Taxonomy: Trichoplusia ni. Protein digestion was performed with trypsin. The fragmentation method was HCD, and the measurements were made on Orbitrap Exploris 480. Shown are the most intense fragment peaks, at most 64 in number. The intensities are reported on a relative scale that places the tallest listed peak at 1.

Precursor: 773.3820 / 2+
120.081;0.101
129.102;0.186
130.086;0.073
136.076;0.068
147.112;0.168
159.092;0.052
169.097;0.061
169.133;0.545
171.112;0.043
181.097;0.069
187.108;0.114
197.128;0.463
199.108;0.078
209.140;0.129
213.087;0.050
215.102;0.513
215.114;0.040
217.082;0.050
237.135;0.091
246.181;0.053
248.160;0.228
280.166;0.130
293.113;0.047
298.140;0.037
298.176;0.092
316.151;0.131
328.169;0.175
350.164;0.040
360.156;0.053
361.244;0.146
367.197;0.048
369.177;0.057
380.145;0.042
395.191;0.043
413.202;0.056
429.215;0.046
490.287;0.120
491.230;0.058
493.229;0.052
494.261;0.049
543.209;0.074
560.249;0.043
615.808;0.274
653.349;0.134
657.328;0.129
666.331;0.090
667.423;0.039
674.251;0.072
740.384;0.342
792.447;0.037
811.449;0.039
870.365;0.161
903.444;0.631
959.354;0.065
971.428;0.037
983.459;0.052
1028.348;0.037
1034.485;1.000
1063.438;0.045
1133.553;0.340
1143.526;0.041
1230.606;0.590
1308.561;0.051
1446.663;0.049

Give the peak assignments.
y1-H2O	129.102
y1-NH3	130.086
imm Y	136.076
y1	147.112
int PV-CO	169.133
int TP-CO	171.112
int TP-H2O	181.097
a2	187.108
int PV	197.128
int TP	199.108
b2	215.102
int DT	217.082
y2	248.160
int TPV-H2O	280.166
int YE	293.113
b3-H2O	298.140
int TPV	298.176
b3	316.151
int PVM	328.169
y3	361.244
int SYE	380.145
b4-H2O	395.191
b4	413.202
int TPVM	429.215
y4	490.287
int PVMY	491.230
int SYEI	493.229
b5-H2O	494.261
int YSYE	543.209
y10²⁺	615.808
y5	653.349
y11-H2O²⁺	657.328
y11²⁺	666.331
y6	740.384
y7	903.444
y8	1034.485
y9	1133.553
y10	1230.606

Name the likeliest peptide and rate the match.
VDTPVMYSYEITK, very high, 99%

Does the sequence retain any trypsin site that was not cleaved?
No site was missed.